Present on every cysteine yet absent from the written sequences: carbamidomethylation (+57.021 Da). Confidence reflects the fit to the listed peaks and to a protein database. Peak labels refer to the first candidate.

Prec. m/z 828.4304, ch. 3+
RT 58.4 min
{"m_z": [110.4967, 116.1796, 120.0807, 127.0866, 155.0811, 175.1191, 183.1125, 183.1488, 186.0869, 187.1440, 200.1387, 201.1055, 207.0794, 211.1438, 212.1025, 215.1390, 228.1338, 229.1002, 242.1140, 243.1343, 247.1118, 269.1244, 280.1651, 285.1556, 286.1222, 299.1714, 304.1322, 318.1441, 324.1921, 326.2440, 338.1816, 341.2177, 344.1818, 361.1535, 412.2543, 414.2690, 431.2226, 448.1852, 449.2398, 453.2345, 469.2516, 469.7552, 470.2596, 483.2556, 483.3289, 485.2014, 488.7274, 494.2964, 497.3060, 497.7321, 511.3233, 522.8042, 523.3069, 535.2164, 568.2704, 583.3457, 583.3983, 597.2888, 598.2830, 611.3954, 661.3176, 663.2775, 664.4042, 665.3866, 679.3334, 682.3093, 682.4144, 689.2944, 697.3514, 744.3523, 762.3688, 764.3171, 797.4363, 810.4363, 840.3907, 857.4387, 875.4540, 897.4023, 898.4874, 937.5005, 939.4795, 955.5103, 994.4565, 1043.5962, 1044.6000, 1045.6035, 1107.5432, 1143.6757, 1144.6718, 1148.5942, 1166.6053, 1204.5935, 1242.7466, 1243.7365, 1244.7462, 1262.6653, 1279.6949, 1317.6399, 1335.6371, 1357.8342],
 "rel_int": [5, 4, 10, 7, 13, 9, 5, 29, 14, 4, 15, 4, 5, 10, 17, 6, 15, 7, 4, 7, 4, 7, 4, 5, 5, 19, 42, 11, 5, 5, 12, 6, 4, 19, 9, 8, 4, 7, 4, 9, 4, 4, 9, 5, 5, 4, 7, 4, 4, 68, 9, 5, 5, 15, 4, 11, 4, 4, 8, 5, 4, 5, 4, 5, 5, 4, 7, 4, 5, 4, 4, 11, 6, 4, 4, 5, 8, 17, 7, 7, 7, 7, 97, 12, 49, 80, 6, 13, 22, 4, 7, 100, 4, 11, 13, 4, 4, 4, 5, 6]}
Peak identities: 175.12: y1 | 338.18: y2 | 568.27: y4 | 682.31: y5 | 840.39: y7 | 897.40: y8 | 994.46: y9 | 497.73: y9++ | 1107.54: y10 | 1204.59: y11 | 228.13: b2 | 341.22: b3 | 470.26: b4 | 583.35: b5 | 682.41: b6 | 797.44: b7 | 898.49: b8 | 955.51: b9 | 1166.61: b11 | 1279.69: b12 | 488.73: y9-H2O++ | 324.19: b3-NH3 | 453.23: b4-NH3 | 664.40: b6-H2O | 665.39: b6-NH3 | 937.50: b9-H2O | 1148.59: b11-H2O | 1262.67: b12-NH3 | 200.14: a2 | 127.09: internal-GP-CO | 155.08: internal-GP | 183.15: internal-IP-CO | 186.09: internal-AN | 211.14: internal-IP | 212.10: internal-PN | 215.14: internal-IE-CO | 242.11: internal-PGS | 243.13: internal-IE | 269.12: internal-GPN
Candidates, best first:
1. QVIEIVDTGPNIPIPGSANTEYR [high]
Chemical formula: C109H175N29O37; Bond coverage: 18 of 22; Precursor neutral mass: 2482.269 Da; Order not fixed by the main ion series: Q1-V2, P10-N11, S17-A18, T20-E21

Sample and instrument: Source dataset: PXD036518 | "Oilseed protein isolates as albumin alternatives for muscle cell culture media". Experimental condition: organism: Brassica napus; material: rapeseed protein isolate; extract: alkaline extraction, acid precipitation, soluble at pH 7.2, ultrafiltration 3 kDa. Digestion of the proteins employed trypsin. Setup: Orbitrap Exploris 480, HCD.